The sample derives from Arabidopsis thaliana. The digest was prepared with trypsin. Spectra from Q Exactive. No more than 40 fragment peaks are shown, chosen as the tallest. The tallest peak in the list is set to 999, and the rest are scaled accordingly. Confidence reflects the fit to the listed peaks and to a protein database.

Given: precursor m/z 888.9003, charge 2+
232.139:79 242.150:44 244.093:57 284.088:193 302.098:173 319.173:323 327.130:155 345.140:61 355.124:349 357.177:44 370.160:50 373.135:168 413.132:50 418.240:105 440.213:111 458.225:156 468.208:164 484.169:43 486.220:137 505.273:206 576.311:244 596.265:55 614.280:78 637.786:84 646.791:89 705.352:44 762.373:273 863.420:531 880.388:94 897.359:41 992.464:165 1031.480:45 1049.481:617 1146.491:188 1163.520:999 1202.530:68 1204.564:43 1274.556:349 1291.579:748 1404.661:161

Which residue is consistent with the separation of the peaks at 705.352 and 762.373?
Measured gap 57.021 versus residue mass 57.021: a match to glycine (G).

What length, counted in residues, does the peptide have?
18 residues in total.

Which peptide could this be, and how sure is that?
* EGDALQNGETGEASVSGR (0.99)

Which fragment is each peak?
y12 = 1163.520 | y13 = 1291.579 | y11 = 1049.481 | y9 = 863.420 | y13-NH3 = 1274.556 | b4-H2O = 355.124 | y3 = 319.173 | y8 = 762.373 | y6 = 576.311 | y5 = 505.273 | b3-H2O = 284.088 | y12-NH3 = 1146.491 | b3 = 302.098 | b4 = 373.135 | y10 = 992.464 | b5-H2O = 468.208 | y14 = 1404.661 | a5 = 458.225 | b5 = 486.220 | y4 = 418.240 | p-NH3 2+ = 880.388 | y13-NH3 2+ = 637.786 | y2 = 232.139 | b6 = 614.280 | a4 = 345.140 | GDA internal = 244.093 | b6-H2O = 596.265 | y11-H2O = 1031.480 | GDAL internal = 357.177 | LQ internal = 242.150 | y7 = 705.352 | b9-NH3 = 897.359